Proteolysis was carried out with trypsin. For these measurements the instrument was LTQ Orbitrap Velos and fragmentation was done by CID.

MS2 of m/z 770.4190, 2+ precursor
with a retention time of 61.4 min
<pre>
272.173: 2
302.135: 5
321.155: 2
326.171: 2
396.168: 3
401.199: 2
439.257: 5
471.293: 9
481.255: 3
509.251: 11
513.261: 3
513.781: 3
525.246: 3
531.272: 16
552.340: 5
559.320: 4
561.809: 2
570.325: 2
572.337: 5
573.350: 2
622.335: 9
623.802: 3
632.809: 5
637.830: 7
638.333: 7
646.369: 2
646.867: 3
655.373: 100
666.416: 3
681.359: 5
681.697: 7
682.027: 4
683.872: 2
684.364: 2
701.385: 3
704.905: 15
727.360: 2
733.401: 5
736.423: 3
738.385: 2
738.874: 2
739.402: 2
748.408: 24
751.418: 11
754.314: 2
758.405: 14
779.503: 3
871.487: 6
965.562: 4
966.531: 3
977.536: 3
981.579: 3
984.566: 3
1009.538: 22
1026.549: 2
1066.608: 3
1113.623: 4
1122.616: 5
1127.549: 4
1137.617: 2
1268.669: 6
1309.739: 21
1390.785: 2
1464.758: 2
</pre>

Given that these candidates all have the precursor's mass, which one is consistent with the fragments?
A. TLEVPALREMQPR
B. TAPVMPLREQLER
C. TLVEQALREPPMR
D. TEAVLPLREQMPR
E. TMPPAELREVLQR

Answer: D
b and y ions with a match: 3 for A, 1 for B, 1 for C, 11 for D and 2 for E.

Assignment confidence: 99%
Peak identities:
- 272.173: y2
- 302.135: b3
- 401.199: b4
- 513.261: y4-H2O
- 513.781: y8^2+
- 531.272: y4
- 561.809: y9-NH3^2+
- 570.325: y9^2+
- 646.369: y11-H2O^2+
- 646.867: y11-NH3^2+
- 655.373: y11^2+
- 1009.538: y8-NH3
- 1026.549: y8
- 1122.616: y9-NH3
- 1137.617: b10
- 1268.669: b11
- 1309.739: y11